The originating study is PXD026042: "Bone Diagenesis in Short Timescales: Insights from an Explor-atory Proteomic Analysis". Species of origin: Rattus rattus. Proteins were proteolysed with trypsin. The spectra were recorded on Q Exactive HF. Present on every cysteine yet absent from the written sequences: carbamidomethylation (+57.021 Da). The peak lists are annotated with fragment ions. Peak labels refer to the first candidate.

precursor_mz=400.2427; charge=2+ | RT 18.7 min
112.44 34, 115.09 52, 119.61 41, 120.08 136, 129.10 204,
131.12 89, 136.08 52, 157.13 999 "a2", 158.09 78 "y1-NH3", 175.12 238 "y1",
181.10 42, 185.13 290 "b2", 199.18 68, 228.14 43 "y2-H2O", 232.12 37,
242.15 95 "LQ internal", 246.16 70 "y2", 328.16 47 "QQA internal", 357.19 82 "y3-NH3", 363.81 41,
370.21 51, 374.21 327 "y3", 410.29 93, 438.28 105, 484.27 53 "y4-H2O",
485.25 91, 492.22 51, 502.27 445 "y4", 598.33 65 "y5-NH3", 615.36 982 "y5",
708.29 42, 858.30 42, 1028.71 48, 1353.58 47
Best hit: AILQQAR, 99%
Monoisotopic mass: 798.4712 Da
Precursor mass error: -0.4 ppm
Share of listed intensity explained: 74%